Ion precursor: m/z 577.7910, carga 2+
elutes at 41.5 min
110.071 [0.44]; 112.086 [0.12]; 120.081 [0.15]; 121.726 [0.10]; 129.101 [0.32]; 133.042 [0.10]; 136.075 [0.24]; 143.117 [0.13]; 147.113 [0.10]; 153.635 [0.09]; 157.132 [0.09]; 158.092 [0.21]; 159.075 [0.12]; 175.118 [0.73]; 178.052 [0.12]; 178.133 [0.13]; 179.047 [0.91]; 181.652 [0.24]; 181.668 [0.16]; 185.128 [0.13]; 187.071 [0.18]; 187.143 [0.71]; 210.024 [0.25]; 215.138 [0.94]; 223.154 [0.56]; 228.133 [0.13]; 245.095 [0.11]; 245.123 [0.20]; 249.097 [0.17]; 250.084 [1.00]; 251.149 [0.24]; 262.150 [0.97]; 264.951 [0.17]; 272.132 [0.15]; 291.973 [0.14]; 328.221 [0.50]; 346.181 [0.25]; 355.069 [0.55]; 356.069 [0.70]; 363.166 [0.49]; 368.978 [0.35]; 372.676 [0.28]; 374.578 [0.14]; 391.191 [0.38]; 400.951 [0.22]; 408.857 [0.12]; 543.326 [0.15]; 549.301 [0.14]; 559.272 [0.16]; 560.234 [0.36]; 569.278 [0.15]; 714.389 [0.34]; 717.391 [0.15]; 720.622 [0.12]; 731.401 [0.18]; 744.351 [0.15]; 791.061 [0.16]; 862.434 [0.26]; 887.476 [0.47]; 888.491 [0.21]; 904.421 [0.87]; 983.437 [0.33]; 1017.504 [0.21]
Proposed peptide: HIAVLC(cam)DGNR
How sure: 90%
PTMs: carbamidomethylation on C6
Formula: C47H79N17O15S
Calculated mass: 1153.5662 Da
Precursor mass error: +1.1 ppm
Explained intensity: 21%
Bonds covered: 4 of 9
Protein match: (2Z,6E)-farnesyl diphosphate synthase (Rv1086, P9WFF5)
Protein positions: 34-43
Protein's organism: Mycobacterium tuberculosis
Neutral mass: 1153.567 Da
Order taken from the database: A3-D7, G8-N9
Peak identities: [(110.071, "imm. H"), (112.086, "imm. R-NH3"), (133.042, "imm. C(cam)"), (158.092, "y1-NH3"), (175.118, "y1"), (223.154, "a2"), (251.149, "b2"), (272.132, "y2-NH3"), (346.181, "y3"), (569.278, "p-NH3++"), (904.421, "y8"), (1017.504, "y9")]

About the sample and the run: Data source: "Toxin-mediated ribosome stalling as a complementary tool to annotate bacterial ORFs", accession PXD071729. Sample organism: Mycobacterium tuberculosis H37Rv. Protease for the digest: trypsin. Data acquired on Orbitrap Eclipse.